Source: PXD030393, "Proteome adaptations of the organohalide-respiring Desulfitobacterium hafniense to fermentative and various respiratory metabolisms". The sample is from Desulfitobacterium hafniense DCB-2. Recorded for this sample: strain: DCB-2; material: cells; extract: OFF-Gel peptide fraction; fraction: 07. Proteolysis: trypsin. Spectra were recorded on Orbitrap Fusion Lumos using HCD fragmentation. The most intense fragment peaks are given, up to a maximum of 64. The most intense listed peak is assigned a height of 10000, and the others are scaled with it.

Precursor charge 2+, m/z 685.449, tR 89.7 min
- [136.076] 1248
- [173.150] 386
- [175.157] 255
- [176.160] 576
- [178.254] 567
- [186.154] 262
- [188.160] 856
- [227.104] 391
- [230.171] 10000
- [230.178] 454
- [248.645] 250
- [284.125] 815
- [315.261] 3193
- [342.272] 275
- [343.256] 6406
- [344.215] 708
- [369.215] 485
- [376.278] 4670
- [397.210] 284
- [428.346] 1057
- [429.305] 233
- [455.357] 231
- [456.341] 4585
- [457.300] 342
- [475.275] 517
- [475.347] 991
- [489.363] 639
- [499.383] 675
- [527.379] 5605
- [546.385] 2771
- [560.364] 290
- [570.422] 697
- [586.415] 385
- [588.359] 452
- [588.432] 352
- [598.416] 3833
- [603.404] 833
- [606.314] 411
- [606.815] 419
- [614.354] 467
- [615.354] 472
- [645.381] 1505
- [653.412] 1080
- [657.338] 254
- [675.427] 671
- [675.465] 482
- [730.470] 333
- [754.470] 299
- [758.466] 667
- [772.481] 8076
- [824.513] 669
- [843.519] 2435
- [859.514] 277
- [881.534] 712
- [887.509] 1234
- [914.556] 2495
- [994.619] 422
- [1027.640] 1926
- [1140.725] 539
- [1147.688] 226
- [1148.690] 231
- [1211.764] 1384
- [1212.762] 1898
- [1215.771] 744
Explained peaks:
376.278 y1 +K[TMT6plex]
489.363 y2 +I
546.385 y3 +G
675.427 y4 +E
772.481 y5 +P
843.519 y6 +A
914.556 y7 +A
1027.640 y8 +I
343.256 b1 +[TMT6plex]-L
456.341 b2 +I
527.379 b3 +A
598.416 b4 +A
824.513 b6 +PE
881.534 b7 +G
994.619 b8 +I
754.470 y5-H2O
315.261 a1
428.346 a2
499.383 a3
570.422 a4
227.104 PE internal
284.125 PEG internal
397.210 PEGI internal
230.171 whole tag
First choice: [TMT6plex]-LIAAPEGIK[TMT6plex]
Conf.: firm, 99%
Modified residues: a TMT 6/10/11-plex tag on the N-terminus and a TMT 6/10/11-plex tag on K9 | Formula: C58[13C]8H114N12[15N]2O16 | Theoretical neutral mass: 1368.8746 Da | Share of listed intensity explained: 73% | Cleavages seen: 8 of 8 | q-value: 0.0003 | Protein's organism: Desulfitobacterium hafniense | Specificity: one end was not made by the enzyme | Stretches of unproven order: none